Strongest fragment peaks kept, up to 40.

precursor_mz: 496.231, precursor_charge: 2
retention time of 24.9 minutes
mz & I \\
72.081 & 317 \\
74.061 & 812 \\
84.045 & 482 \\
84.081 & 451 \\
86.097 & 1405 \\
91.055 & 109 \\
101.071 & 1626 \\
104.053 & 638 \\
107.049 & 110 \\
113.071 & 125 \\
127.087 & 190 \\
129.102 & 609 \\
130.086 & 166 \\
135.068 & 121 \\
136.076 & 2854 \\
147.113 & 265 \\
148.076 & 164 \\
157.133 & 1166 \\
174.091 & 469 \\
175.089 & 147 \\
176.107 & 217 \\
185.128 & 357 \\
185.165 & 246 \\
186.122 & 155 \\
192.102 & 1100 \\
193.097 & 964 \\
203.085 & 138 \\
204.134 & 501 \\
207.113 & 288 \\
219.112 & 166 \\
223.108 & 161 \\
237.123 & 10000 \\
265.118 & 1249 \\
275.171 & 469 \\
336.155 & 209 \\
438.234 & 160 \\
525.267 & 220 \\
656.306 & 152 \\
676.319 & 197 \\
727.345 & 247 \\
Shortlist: {"TYAMSYAGK": 0.99}
Modified residues: none
Matched intensity: 66%
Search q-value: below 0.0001
Protein match: Amidase enhancer domain protein (lytB, A0A0B6AHN6)
Measured neutral mass: 990.447 Da
Residues whose order the peaks leave open: T1-Y2
Peak labels: a1 = 74.06, imm. K-NH3 = 84.08, imm. M = 104.05, y1-H2O = 129.10, y1-NH3 = 130.09, imm. Y = 136.08, y1 = 147.11, int(AM-CO) = 175.09, y2-H2O = 186.12, int(AM) = 203.09, y2 = 204.13, a2 = 237.12, b2 = 265.12, y3 = 275.17, b3 = 336.16, y4 = 438.23, y5 = 525.27, y6 = 656.31, y7 = 727.35

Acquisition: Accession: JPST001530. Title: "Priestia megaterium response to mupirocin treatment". Sample source (organism): Priestia megaterium NBRC 15308 = ATCC 14581. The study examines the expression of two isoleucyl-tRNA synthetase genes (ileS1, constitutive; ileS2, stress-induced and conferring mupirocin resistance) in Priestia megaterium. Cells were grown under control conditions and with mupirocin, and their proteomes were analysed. Conditions of this sample: strain: NBRC 15308 (ATCC 14581). Peptides were generated by digestion with trypsin. Instrument of acquisition: Q Exactive.